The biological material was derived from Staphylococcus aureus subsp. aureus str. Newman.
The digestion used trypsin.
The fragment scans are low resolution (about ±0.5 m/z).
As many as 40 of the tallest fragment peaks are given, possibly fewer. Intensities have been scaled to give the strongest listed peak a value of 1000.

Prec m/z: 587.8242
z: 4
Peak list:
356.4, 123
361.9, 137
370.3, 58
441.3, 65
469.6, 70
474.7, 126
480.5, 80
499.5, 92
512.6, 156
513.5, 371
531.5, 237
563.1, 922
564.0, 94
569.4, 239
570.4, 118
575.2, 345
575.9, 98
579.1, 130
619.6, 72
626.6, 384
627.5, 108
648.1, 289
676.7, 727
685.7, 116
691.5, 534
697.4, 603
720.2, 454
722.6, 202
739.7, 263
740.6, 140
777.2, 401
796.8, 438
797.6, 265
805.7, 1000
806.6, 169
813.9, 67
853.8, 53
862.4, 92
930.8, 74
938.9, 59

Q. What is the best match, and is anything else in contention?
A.
1. MKPVGLIGNSGGIVSSEPLSHLR: very strong

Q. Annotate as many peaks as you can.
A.
- y16^2, 805.7
- y10^2, 563.1
- y13^2, 676.7
- y14^2, 720.2
- b8 or y16-H2O^2, 796.8
- y15^2, 777.2
- b6, 626.6
- b5, 513.5
- y17^3, 575.2
- y12^2, 648.1
- b7, 739.7
- y6, 722.6
- y4, 512.6
- b7 13C, 740.6
- b6 13C, 627.5
- b10^2, 499.5
- y17^2, 862.4
- y14^3, 480.5
- y11^2, 619.6
- b7^2, 370.3

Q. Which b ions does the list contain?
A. b5, b6, b7 and b10.

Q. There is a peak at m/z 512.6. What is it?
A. m/z 512.6 is labelled y4, which refers to the last 4 residues (SHLR), charge 1+.

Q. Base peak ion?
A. The peak at m/z 805.7 comes from y16^2, that is, the last 16 residues (GNSGGIVSSEPLSHLR), charge 2+.

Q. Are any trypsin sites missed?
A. The peptide contains none.